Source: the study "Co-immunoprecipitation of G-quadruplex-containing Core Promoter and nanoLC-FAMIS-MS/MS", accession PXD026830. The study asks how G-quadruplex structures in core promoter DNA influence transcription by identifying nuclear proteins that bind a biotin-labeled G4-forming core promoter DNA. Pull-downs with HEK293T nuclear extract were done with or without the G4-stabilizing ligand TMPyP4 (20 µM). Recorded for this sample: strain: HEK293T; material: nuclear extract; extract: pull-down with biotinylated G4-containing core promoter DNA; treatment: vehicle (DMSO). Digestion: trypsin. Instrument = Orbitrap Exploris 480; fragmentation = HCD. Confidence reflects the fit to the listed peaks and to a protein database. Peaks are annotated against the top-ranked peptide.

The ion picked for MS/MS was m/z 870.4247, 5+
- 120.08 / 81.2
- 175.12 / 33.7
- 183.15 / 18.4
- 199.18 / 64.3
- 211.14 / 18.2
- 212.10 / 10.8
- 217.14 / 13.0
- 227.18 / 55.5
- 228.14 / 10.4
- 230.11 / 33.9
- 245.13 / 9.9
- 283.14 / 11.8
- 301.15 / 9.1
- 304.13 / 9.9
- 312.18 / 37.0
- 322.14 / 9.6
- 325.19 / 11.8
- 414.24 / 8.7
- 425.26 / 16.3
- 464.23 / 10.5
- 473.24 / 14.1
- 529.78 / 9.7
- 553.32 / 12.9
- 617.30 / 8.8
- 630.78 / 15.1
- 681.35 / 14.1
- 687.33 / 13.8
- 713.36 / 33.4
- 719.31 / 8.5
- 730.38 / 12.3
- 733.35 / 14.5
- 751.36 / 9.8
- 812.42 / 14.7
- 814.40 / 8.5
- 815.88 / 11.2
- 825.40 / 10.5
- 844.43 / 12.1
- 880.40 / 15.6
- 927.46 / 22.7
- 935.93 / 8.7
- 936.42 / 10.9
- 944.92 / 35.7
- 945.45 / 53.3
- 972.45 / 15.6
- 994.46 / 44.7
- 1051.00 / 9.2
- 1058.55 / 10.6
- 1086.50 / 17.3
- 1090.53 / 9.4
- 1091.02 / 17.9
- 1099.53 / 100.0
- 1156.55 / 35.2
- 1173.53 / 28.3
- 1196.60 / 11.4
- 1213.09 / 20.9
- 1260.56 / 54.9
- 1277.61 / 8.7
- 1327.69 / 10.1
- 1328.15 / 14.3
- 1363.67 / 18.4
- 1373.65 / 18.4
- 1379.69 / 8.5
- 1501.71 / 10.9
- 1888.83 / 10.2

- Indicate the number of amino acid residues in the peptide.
  The peptide has 38 residues.

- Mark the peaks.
  175.12 is y1 | 312.18 is y2 | 425.26 is y3 | 553.32 is y4 | 713.36 is y5 | 812.42 is y6 | 972.45 is y7 | 1086.50 is y8 | 1173.53 is y9 | 1260.56 is y10 | 630.78 is y10++ | 1373.65 is y11 | 687.33 is y11++ | 1501.71 is y12 | 751.36 is y12++ | 815.88 is y13++ | 880.40 is y14++ | 1888.83 is y15 | 944.92 is y15++ | 994.46 is y16++ | 1051.00 is y17++ | 1099.53 is y18++ | 733.35 is y18+++ | 1156.55 is y19++ | 1213.09 is y20++ | 227.18 is b2 | 617.30 is b6 | 730.38 is b7 | 844.43 is b8 | 1058.55 is b10 | 1379.69 is b13 | 936.42 is y15-NH3++ | 1090.53 is y18-H2O++ | 1091.02 is y18-NH3++ | 927.46 is b9-H2O | 199.18 is a2 | 183.15 is int. PL-CO | 211.14 is int. PL | 212.10 is int. NP | 217.14 is int. LM-CO | 228.14 is int. LN | 230.11 is int. TQ | 245.13 is int. LM | 283.14 is int. ATQ-H2O | 301.15 is int. ATQ | 304.13 is int. SSF-H2O | 322.14 is int. SSF | 325.19 is int. LNP | 414.24 is int. LATQ | 120.08 is immonium F

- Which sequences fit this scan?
  LLMSDGLNTLSSFMLATQLNPLVEEEQLSSNC(cam)VC(cam)QIHR
Estimated probability: 0.99

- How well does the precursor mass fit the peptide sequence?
  Compared with the calculated m/z (870.4274), the error amounts to -3.1 ppm.

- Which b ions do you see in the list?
  b2, b6, b7, b8, b10 and b13.